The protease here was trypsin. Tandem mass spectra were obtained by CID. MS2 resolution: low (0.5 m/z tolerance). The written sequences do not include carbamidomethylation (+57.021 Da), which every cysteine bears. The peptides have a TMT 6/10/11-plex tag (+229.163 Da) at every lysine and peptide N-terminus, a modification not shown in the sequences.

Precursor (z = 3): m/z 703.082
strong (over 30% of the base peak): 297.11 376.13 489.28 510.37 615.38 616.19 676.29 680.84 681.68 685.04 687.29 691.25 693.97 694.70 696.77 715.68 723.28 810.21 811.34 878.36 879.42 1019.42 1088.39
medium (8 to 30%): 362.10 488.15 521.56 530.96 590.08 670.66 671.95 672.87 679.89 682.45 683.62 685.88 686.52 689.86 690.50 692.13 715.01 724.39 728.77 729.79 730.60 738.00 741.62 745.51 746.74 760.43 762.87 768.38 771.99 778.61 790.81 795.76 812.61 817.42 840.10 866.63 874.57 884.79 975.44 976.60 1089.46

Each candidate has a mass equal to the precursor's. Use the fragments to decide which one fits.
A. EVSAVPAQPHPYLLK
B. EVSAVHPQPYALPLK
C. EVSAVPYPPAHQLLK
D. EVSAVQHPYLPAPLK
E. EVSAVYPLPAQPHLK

Option E. Counting the matched b and y ions gives 11 for A, 9 for B, 13 for C, 9 for D and 17 for E.

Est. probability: 99%
Ions assigned:
362.10,y4^2
376.13,y1
488.15,b7^2
489.28,y2
510.37,y7^2
615.38,y9^2
696.77,y10^2
723.28,y4
724.39,y4 M+1
741.62,b12^2
810.21,b13^2
878.36,b6
879.42,b6 M+1
975.44,b7
1019.42,y7
1088.39,b8
1089.46,b8 M+1